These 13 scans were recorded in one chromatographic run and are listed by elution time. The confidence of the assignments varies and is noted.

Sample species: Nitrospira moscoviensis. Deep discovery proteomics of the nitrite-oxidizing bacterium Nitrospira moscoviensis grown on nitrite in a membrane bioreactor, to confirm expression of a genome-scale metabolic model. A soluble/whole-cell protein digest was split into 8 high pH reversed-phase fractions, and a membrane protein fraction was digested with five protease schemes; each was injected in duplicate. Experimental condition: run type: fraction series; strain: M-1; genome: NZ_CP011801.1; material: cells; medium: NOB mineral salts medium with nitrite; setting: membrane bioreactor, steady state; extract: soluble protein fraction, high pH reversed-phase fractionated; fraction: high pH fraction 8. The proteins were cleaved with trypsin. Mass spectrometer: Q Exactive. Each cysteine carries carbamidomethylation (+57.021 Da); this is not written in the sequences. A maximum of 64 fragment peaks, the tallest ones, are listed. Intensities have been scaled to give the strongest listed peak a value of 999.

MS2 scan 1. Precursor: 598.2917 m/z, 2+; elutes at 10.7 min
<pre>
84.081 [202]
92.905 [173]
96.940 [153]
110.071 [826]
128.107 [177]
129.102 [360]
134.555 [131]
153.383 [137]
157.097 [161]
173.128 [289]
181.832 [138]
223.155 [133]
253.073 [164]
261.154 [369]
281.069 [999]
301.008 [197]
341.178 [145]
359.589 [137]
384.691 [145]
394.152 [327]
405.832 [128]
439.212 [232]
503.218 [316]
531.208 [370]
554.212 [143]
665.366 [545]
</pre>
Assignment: no reliable match

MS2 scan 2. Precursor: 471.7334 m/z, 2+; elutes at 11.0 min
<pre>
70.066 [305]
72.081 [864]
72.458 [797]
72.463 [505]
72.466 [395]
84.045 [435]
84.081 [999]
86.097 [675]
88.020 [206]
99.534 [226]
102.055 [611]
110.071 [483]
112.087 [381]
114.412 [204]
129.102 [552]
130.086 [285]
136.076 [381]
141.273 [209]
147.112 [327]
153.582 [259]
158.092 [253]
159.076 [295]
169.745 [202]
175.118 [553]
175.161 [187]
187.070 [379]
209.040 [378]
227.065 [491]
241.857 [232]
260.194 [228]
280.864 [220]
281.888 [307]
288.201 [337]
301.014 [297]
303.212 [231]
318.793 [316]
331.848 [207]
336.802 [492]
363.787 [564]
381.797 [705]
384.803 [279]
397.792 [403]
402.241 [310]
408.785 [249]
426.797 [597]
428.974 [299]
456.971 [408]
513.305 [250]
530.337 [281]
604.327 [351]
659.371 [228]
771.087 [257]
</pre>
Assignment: [-17.0265]-QDGENLRK (80%)
What each peak is:
<pre>
70.066 [305] <?>
72.081 [864] <?>
72.458 [797] <?>
72.463 [505] <?>
72.466 [395] <?>
84.045 [435] <a1>
84.081 [999] <imm. K-NH3>
86.097 [675] <imm. L/I>
88.020 [206] <?>
99.534 [226] <?>
102.055 [611] <imm. E>
110.071 [483] <?>
112.087 [381] <imm. R-NH3>
114.412 [204] <?>
129.102 [552] <y1-H2O>
130.086 [285] <y1-NH3>
136.076 [381] <?>
141.273 [209] <?>
147.112 [327] <y1>
153.582 [259] <?>
158.092 [253] <?>
159.076 [295] <?>
169.745 [202] <?>
175.118 [553] <?>
175.161 [187] <?>
187.070 [379] <?>
209.040 [378] <?>
227.065 [491] <b2>
241.857 [232] <?>
260.194 [228] <?>
280.864 [220] <?>
281.888 [307] <?>
288.201 [337] <?>
301.014 [297] <?>
303.212 [231] <y2>
318.793 [316] <?>
331.848 [207] <?>
336.802 [492] <?>
363.787 [564] <?>
381.797 [705] <?>
384.803 [279] <?>
397.792 [403] <?>
402.241 [310] <?>
408.785 [249] <?>
426.797 [597] <?>
428.974 [299] <?>
456.971 [408] <?>
513.305 [250] <y4-NH3>
530.337 [281] <y4>
604.327 [351] <?>
659.371 [228] <y5>
771.087 [257] <?>
</pre>

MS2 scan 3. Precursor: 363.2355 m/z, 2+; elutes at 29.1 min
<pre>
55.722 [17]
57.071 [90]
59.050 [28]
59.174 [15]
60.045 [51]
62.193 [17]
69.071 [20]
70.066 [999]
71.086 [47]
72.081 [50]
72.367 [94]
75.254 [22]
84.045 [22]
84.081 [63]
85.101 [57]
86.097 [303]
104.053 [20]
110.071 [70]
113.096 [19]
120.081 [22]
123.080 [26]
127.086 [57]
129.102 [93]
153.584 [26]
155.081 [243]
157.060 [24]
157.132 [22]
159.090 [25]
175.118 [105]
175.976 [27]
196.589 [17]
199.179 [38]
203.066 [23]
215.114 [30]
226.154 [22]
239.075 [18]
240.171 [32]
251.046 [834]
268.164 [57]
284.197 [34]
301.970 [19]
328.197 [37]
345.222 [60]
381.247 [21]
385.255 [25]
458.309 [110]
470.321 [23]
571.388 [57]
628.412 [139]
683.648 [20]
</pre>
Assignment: PGIIIGR (50%)
What each peak is:
<pre>
55.722 [17] <?>
57.071 [90] <?>
59.050 [28] <?>
59.174 [15] <?>
60.045 [51] <?>
62.193 [17] <?>
69.071 [20] <?>
70.066 [999] <imm. P>
71.086 [47] <?>
72.081 [50] <?>
72.367 [94] <?>
75.254 [22] <?>
84.045 [22] <?>
84.081 [63] <?>
85.101 [57] <?>
86.097 [303] <imm. L/I>
104.053 [20] <?>
110.071 [70] <?>
113.096 [19] <?>
120.081 [22] <?>
123.080 [26] <?>
127.086 [57] <a2>
129.102 [93] <?>
153.584 [26] <?>
155.081 [243] <b2>
157.060 [24] <?>
157.132 [22] <?>
159.090 [25] <?>
175.118 [105] <y1>
175.976 [27] <?>
196.589 [17] <?>
199.179 [38] <?>
203.066 [23] <?>
215.114 [30] <y2-NH3>
226.154 [22] <?>
239.075 [18] <?>
240.171 [32] <a3>
251.046 [834] <?>
268.164 [57] <b3>
284.197 [34] <internal GII>
301.970 [19] <?>
328.197 [37] <y3-NH3>
345.222 [60] <y3>
381.247 [21] <b4>
385.255 [25] <?>
458.309 [110] <y4>
470.321 [23] <?>
571.388 [57] <y5>
628.412 [139] <y6>
683.648 [20] <?>
</pre>

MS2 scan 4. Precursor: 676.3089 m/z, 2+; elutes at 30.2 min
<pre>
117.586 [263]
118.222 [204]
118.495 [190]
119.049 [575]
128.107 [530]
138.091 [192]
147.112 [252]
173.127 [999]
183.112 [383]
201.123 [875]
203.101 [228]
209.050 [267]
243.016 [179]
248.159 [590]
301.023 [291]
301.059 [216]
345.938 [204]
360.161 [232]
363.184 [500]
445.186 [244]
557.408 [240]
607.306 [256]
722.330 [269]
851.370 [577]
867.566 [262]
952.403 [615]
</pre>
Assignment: no reliable match

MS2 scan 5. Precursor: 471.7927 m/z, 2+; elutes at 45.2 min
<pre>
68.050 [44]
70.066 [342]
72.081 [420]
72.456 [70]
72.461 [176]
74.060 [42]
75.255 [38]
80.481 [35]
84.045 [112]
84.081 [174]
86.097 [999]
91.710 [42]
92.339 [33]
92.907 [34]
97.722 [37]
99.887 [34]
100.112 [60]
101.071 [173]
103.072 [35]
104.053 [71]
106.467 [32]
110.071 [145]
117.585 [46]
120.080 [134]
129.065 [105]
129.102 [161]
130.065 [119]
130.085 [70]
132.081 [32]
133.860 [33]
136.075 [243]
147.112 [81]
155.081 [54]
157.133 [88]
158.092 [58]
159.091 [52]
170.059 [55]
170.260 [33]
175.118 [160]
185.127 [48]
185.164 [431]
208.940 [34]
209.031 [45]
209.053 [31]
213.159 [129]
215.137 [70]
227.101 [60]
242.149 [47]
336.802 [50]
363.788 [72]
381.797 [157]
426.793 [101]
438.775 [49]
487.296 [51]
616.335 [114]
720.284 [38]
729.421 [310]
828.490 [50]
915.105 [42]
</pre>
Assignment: none found

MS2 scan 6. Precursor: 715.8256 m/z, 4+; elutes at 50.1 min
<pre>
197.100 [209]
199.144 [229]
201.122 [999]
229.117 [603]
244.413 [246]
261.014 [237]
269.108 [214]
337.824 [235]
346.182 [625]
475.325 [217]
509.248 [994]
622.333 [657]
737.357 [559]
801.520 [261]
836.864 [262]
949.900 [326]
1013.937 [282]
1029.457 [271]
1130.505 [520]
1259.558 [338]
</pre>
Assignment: not identified

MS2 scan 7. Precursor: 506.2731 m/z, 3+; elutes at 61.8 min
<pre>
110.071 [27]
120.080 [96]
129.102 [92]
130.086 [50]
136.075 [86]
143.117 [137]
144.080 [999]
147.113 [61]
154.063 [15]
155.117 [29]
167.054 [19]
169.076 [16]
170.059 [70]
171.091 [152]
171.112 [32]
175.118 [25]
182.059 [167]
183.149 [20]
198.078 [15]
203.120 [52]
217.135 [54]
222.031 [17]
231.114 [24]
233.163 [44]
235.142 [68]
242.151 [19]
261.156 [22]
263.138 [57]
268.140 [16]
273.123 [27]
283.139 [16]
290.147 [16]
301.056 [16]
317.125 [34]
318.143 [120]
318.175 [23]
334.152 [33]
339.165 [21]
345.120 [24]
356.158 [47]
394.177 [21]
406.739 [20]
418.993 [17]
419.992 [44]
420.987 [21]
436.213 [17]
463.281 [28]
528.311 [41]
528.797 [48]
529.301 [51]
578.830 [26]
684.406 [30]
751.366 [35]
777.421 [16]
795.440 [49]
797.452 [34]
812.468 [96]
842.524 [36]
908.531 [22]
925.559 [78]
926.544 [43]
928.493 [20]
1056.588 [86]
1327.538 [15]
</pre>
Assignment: MIQRLTAEIENAK (30%)
What each peak is:
<pre>
110.071 [27] <?>
120.080 [96] <?>
129.102 [92] <y1-H2O>
130.086 [50] <y1-NH3>
136.075 [86] <?>
143.117 [137] <?>
144.080 [999] <?>
147.113 [61] <y1>
154.063 [15] <?>
155.117 [29] <?>
167.054 [19] <?>
169.076 [16] <?>
170.059 [70] <?>
171.091 [152] <?>
171.112 [32] <?>
175.118 [25] <?>
182.059 [167] <?>
183.149 [20] <?>
198.078 [15] <?>
203.120 [52] <?>
217.135 [54] <a2>
222.031 [17] <?>
231.114 [24] <?>
233.163 [44] <?>
235.142 [68] <?>
242.151 [19] <?>
261.156 [22] <?>
263.138 [57] <?>
268.140 [16] <?>
273.123 [27] <?>
283.139 [16] <?>
290.147 [16] <?>
301.056 [16] <?>
317.125 [34] <?>
318.143 [120] <?>
318.175 [23] <?>
334.152 [33] <?>
339.165 [21] <?>
345.120 [24] <?>
356.158 [47] <b3-NH3>
394.177 [21] <?>
406.739 [20] <?>
418.993 [17] <?>
419.992 [44] <?>
420.987 [21] <?>
436.213 [17] <?>
463.281 [28] <?>
528.311 [41] <?>
528.797 [48] <b9 2+>
529.301 [51] <b4>
578.830 [26] <?>
684.406 [30] <?>
751.366 [35] <?>
777.421 [16] <?>
795.440 [49] <?>
797.452 [34] <?>
812.468 [96] <?>
842.524 [36] <?>
908.531 [22] <?>
925.559 [78] <?>
926.544 [43] <?>
928.493 [20] <?>
1056.588 [86] <b9>
1327.538 [15] <?>
</pre>

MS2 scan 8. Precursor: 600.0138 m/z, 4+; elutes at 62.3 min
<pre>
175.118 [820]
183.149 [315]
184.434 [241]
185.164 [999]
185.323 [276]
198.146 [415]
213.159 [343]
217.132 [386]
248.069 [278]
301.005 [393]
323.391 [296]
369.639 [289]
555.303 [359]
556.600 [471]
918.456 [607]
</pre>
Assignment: LVSCSEDDMFASHGHSIWYR (55%)
What each peak is:
<pre>
175.118 [820] <y1>
183.149 [315] <?>
184.434 [241] <?>
185.164 [999] <a2>
185.323 [276] <?>
198.146 [415] <?>
213.159 [343] <b2>
217.132 [386] <?>
248.069 [278] <internal SC>
301.005 [393] <?>
323.391 [296] <?>
369.639 [289] <?>
555.303 [359] <?>
556.600 [471] <?>
918.456 [607] <y7>
</pre>

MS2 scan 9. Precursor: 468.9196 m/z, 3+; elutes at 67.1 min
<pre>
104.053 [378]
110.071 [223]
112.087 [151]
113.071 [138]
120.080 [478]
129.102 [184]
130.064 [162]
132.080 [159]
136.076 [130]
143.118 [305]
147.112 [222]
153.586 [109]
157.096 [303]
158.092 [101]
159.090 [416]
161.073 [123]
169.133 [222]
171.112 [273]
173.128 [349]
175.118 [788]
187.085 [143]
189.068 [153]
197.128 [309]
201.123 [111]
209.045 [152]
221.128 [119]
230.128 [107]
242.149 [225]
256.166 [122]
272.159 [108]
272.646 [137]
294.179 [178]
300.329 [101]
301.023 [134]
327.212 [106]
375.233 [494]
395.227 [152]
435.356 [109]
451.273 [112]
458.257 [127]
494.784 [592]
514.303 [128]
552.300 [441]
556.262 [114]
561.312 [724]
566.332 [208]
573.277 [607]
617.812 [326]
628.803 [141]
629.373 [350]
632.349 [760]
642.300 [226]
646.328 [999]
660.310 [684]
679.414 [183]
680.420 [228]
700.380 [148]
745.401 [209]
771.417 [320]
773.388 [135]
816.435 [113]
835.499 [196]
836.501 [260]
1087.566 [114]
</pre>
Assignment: RLGMDSIAWSLR (90%)
Modifications: none
Cleavages seen: 8 of 11
From protein: Methyltransferase type 11 domain-containing protein (NITMOv2_3505, A0A0K2GH13)
Location: 6-17
Species: Nitrospira moscoviensis
Order not fixed by the main ion series: R1-G3, S10-L11
What each peak is:
<pre>
104.053 [378] <imm. M>
110.071 [223] <?>
112.087 [151] <imm. R-NH3>
113.071 [138] <?>
120.080 [478] <?>
129.102 [184] <?>
130.064 [162] <?>
132.080 [159] <?>
136.076 [130] <?>
143.118 [305] <?>
147.112 [222] <?>
153.586 [109] <?>
157.096 [303] <?>
158.092 [101] <y1-NH3>
159.090 [416] <imm. W>
161.073 [123] <?>
169.133 [222] <?>
171.112 [273] <?>
173.128 [349] <?>
175.118 [788] <y1>
187.085 [143] <?>
189.068 [153] <?>
197.128 [309] <?>
201.123 [111] <?>
209.045 [152] <?>
221.128 [119] <?>
230.128 [107] <?>
242.149 [225] <?>
256.166 [122] <?>
272.159 [108] <internal SIA>
272.646 [137] <y4-NH3 2+>
294.179 [178] <?>
300.329 [101] <?>
301.023 [134] <?>
327.212 [106] <b3>
375.233 [494] <y3>
395.227 [152] <?>
435.356 [109] <?>
451.273 [112] <?>
458.257 [127] <b4>
494.784 [592] <?>
514.303 [128] <?>
552.300 [441] <?>
556.262 [114] <?>
561.312 [724] <y4>
566.332 [208] <?>
573.277 [607] <b5>
617.812 [326] <?>
628.803 [141] <?>
629.373 [350] <?>
632.349 [760] <y5>
642.300 [226] <b6-H2O>
646.328 [999] <?>
660.310 [684] <b6>
679.414 [183] <?>
680.420 [228] <?>
700.380 [148] <?>
745.401 [209] <a7>
771.417 [320] <?>
773.388 [135] <b7>
816.435 [113] <?>
835.499 [196] <?>
836.501 [260] <?>
1087.566 [114] <?>
</pre>

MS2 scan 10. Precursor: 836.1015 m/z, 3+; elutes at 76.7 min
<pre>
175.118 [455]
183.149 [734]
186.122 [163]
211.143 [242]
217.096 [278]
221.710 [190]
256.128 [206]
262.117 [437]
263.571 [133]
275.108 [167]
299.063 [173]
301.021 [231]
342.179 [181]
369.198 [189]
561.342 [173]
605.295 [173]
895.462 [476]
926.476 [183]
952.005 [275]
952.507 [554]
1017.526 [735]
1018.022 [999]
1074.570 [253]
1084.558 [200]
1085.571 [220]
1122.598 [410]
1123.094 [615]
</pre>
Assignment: none found

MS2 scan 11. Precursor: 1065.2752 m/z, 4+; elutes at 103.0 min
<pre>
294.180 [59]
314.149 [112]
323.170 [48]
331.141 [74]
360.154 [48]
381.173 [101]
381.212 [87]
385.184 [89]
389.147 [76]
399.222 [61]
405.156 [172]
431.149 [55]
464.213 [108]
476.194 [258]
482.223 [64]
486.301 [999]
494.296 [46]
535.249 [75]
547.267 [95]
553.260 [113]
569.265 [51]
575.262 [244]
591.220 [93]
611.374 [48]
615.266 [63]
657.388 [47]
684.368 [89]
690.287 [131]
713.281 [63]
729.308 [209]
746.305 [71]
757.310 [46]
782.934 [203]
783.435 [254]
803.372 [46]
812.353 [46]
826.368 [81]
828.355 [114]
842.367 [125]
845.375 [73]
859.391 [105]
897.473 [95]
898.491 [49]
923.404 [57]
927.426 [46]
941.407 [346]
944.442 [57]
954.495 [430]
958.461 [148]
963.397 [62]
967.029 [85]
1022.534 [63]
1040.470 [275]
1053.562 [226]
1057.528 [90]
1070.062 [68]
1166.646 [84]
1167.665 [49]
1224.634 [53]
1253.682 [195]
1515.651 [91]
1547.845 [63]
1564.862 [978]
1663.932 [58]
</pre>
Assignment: no reliable match

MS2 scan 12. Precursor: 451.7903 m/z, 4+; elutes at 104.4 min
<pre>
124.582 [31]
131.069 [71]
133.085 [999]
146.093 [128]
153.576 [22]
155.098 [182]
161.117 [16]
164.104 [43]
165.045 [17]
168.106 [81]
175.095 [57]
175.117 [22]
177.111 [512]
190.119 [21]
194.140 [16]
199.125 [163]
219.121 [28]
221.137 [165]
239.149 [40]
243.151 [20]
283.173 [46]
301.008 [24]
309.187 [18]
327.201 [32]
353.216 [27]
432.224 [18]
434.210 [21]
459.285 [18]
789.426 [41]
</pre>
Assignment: no reliable match

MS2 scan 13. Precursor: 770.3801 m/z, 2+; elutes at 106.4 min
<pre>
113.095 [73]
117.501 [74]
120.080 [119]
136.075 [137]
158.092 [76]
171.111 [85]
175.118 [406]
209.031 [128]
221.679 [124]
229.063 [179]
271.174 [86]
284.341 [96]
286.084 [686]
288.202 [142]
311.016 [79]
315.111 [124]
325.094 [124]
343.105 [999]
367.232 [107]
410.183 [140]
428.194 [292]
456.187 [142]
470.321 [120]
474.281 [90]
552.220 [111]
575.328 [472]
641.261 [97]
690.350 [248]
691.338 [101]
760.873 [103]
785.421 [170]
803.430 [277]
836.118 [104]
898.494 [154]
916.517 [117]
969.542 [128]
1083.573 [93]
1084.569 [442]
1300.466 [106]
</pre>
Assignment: no reliable match